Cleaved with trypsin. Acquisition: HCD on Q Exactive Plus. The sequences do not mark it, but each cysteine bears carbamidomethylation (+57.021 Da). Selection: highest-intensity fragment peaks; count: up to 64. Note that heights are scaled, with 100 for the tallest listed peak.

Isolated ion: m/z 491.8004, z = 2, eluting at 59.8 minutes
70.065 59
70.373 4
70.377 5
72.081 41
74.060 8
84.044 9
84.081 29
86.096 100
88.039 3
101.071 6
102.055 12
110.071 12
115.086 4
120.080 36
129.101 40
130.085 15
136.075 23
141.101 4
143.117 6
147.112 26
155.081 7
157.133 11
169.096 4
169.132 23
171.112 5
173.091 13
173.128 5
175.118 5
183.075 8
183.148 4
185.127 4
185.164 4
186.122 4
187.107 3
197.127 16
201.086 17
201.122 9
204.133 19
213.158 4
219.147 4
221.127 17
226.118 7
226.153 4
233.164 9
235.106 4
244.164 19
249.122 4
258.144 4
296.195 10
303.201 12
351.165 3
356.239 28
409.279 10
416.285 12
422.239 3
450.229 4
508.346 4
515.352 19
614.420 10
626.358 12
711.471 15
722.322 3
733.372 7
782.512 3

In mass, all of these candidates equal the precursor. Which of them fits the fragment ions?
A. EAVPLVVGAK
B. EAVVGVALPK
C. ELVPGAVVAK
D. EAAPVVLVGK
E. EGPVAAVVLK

Answer: D
Ion matches (b and y): 3 for A, 5 for B, 3 for C, 10 for D and 1 for E.

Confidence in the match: high
Interpreted peaks:
  147.11 y1 +K
  204.13 y2 +G
  303.20 y3 +V
  416.29 y4 +L
  515.35 y5 +V
  614.42 y6 +V
  711.47 y7 +P
  356.24 y7^2
  782.51 y8 +A
  201.09 b2 +EA
  129.10 y1-18
  130.09 y1-17
  186.12 y2-18
  187.11 y2-17
  183.08 b2-18
  351.17 b4-18
  450.23 b5-18
  102.06 a1
  173.09 a2
  141.10 int AP-28
  169.10 int AP
  169.13 int PV-28
  185.16 int VL-28
  197.13 int PV
  213.16 int VL
  296.20 int PVV
  409.28 int PVVL
  508.35 int PVVLV
  70.07 Imm-P
  72.08 Imm-V
  84.04 Imm-E-18
  84.08 Imm-K-17
  86.10 Imm-L/I